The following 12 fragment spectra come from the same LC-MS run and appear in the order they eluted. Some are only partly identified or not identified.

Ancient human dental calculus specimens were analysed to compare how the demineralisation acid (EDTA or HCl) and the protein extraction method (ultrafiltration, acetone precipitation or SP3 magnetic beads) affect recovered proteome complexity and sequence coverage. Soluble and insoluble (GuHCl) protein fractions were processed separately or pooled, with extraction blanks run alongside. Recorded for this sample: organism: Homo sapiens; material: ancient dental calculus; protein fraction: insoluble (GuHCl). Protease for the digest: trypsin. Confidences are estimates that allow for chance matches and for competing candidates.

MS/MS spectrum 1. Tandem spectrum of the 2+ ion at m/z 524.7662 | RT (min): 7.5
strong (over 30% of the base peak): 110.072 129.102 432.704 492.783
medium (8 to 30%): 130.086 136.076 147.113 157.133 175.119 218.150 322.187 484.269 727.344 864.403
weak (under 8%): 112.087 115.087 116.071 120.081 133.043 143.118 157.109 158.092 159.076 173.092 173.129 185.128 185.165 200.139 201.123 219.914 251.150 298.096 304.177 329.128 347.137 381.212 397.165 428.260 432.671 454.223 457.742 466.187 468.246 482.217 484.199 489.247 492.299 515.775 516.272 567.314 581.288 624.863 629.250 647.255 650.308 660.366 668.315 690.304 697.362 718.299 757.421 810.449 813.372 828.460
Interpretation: unidentified

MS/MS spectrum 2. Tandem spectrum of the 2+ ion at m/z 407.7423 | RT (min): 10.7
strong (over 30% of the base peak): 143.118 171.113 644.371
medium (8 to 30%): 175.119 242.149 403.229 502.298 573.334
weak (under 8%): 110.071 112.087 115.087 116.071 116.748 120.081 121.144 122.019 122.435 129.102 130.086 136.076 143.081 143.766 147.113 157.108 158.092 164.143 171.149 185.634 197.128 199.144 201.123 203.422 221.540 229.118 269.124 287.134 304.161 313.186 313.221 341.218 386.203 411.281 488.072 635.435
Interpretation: AVAAVVER
Match probability: 95%
Mass error: -1.0 ppm
Matched intensity: 89%
Peak assignments: immonium R-NH3 112.087, internal-AA-CO 115.087, internal-AA 143.081, a2 143.118, y1-H2O 157.108, y1-NH3 158.092, b2 171.113, internal-VV-CO 171.149, y1 175.119, internal-VV 199.144, internal-VE-CO 201.123, internal-VE 229.118, b3 242.149, y2-NH3 287.134, y2 304.161, b4 313.186, internal-VAAV 341.218, y3-NH3 386.203, y3 403.229, y4 502.298, y5 573.334, y6 644.371

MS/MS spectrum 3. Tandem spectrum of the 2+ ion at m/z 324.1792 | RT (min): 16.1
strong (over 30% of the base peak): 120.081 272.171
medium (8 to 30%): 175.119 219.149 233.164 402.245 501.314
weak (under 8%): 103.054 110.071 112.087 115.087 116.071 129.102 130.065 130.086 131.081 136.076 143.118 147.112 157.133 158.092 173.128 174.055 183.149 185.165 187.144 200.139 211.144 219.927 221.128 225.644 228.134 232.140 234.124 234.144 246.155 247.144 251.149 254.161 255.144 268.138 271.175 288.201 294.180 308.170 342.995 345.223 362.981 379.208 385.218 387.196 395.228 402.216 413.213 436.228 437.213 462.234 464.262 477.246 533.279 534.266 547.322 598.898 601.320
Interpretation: no peptide assigned

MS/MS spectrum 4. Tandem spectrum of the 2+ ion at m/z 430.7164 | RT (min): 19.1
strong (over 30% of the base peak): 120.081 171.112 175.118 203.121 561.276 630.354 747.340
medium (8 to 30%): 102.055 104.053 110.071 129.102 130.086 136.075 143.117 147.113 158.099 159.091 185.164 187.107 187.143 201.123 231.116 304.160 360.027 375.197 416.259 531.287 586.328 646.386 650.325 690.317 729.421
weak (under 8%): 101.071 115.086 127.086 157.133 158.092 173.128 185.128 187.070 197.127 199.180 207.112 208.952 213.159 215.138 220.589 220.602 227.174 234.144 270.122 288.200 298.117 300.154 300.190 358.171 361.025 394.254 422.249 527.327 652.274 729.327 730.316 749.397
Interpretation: LGEWAER
Match probability: 95%
Mass error: -0.7 ppm
Matched intensity: 40%
Peak assignments: immonium E 102.055, a2 143.117, y1-NH3 158.092, immonium W 159.091, b2 171.112, y1 175.118, b3 300.154, y2 304.160, y3-NH3 358.171, y3 375.197, y4 561.276, y5 690.317, y6-H2O 729.327, y6-NH3 730.316, y6 747.340

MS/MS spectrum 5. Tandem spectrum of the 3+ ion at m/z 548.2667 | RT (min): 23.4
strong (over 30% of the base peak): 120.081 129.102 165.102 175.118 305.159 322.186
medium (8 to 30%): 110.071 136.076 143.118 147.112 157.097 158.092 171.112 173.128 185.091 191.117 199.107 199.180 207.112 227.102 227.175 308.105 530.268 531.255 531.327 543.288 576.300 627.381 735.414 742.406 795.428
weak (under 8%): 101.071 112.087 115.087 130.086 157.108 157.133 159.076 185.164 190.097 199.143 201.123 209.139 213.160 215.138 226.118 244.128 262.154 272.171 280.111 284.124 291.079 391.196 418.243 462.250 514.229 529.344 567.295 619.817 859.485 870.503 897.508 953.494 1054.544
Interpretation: FC[Carbamidomethyl]PSPTGTPHVGMVR
Match probability: 98%
Mass error: +1.6 ppm
Matched intensity: 29%
Peak assignments: immonium H 110.071, immonium R-NH3 112.087, immonium F 120.081, y1-H2O 157.108, y1-NH3 158.092, y1 175.118, a2 280.111, b2 308.105, y4 462.250, y11-H2O^2 567.295, y11^2 576.300, y12^2 619.817, y7 795.428, y9 953.494, y10 1054.544

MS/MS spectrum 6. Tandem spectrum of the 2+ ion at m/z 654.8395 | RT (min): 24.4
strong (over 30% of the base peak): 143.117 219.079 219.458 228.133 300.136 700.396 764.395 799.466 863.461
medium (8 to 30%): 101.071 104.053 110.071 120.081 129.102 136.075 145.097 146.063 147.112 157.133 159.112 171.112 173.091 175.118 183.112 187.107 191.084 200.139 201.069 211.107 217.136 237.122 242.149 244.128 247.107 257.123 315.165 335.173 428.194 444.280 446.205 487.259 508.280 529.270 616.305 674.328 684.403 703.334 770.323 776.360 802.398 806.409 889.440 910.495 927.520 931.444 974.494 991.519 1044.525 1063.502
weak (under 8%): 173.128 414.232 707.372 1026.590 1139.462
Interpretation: MSVQVGAQM[Oxidation]LTK
Match probability: 99%
Mass error: +5.1 ppm
Matched intensity: 55%
Peak assignments: immonium Q 101.071, immonium M 104.053, y1-H2O 129.102, y1 147.112, a2 191.084, b2-H2O 201.069, b2 219.079, internal-VGA 228.133, internal-GAQ 257.123, b3-H2O 300.136, internal-SVQ 315.165, internal-SVQV 414.232, b4-H2O 428.194, y4-CH4SO 444.280, b4 446.205, y9-H2O^2 487.259, y4 508.280, y7-CH4SO 700.396, y6 707.372, y7 764.395, y8-CH4SO 799.466, y8 863.461, y9-CH4SO 927.520, y9-NH3 974.494, y9 991.519, y10-CH4SO 1026.590

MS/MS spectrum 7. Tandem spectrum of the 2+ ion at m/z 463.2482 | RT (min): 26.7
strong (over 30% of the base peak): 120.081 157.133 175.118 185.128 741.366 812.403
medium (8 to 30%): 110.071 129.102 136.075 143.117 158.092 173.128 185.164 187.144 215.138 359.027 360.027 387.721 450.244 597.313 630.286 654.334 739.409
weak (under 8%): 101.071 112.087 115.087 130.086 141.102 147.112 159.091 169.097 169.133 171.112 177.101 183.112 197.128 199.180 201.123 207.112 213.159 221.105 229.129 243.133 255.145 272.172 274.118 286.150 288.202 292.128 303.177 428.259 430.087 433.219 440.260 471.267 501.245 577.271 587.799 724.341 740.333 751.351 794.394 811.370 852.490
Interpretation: no confident match

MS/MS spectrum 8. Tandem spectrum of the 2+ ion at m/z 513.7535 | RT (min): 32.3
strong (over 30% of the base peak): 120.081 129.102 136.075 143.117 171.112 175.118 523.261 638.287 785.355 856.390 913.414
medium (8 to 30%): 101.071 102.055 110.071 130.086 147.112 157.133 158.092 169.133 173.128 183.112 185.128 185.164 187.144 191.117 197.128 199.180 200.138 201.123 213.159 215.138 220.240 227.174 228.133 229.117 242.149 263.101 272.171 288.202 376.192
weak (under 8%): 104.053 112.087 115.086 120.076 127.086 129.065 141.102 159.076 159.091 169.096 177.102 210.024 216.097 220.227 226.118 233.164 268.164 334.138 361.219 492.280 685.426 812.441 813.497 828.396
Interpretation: LGAFDFNSR
Match probability: 99%
Mass error: -0.6 ppm
Matched intensity: 53%
Peak assignments: internal-GA-CO 101.071, immonium R-NH3 112.087, immonium F 120.081, internal-GA 129.065, a2 143.117, y1-NH3 158.092, b2 171.112, y1 175.118, b3 242.149, internal-FD 263.101, internal-AFD 334.138, y3 376.192, y4 523.261, y5 638.287, y6 785.355, y7 856.390, y8 913.414

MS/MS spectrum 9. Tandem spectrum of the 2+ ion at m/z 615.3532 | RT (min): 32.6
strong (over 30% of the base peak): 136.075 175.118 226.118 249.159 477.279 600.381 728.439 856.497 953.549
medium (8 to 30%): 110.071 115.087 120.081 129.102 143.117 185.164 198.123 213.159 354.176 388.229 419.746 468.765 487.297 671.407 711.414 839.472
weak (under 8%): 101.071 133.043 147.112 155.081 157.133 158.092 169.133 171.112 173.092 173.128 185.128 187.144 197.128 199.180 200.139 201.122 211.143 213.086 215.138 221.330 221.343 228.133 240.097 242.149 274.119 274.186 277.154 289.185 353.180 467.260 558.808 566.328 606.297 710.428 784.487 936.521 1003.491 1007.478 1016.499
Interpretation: none found

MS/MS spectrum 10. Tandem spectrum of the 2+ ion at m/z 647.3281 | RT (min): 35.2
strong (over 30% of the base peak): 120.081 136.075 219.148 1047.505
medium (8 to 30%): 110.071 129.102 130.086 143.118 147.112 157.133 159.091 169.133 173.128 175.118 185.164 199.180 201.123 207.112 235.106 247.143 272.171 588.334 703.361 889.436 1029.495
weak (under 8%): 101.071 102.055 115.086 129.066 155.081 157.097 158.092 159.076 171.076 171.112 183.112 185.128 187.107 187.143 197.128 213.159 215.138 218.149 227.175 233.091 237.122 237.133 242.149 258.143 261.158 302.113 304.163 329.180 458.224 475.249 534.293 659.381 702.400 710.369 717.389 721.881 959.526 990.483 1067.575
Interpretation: unidentified

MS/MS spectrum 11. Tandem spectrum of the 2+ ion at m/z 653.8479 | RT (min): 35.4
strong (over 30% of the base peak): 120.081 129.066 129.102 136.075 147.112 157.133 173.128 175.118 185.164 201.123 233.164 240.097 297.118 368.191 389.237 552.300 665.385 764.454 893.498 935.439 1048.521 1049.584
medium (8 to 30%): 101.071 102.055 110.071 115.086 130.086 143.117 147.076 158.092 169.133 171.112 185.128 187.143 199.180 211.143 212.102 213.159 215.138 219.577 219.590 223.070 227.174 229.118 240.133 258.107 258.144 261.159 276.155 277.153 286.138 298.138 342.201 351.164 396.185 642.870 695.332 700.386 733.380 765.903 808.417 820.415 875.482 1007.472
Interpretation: EQGVEVLYIEK
Match probability: 50%
Runners-up: EQGVEVLYLEK (50%)
These differ only by I and L, which have the same mass.
Peak assignments for the leading candidate: immonium Q 101.071, a1 102.055, y1-H2O 129.102, y1-NH3 130.086, immonium Y 136.075, y1 147.112, b2-H2O 240.097, b2 258.107, y2-H2O 258.144, y2 276.155, internal-GVE 286.138, b3-H2O 297.118, internal-EVL 342.201, y3 389.237, b4-H2O 396.185, y4 552.300, y5 665.385, y6 764.454, y7-H2O 875.482, y7 893.498, y9 1049.584

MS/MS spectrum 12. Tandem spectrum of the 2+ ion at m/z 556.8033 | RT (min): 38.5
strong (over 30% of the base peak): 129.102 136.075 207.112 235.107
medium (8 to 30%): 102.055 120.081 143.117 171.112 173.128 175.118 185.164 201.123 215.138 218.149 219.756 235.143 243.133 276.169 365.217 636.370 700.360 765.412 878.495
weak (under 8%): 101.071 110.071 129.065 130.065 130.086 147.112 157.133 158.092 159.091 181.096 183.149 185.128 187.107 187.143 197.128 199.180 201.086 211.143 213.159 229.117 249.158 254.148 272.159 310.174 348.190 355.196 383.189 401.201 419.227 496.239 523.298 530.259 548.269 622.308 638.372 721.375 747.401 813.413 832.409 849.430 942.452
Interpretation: AYLEGTLFKA
Match probability: 40%
Runners-up: AYIEGTLFKA (40%)
These differ only by I and L, which have the same mass.
Peak assignments for the leading candidate: immonium E 102.055, immonium F 120.081, immonium Y 136.075, internal-TL-CO 187.143, internal-TL-H2O 197.128, y2-NH3 201.123, a2 207.112, internal-TL 215.138, y2 218.149, b2 235.107, internal-LE 243.133, internal-GTL-H2O 254.148, internal-GTL 272.159, internal-FK 276.169, y6-NH3^2 310.174, b3 348.190, y3 365.217, internal-LEGT 401.201, internal-GTLF 419.227, y6 636.370, y7-H2O 747.401, y7 765.412, y8 878.495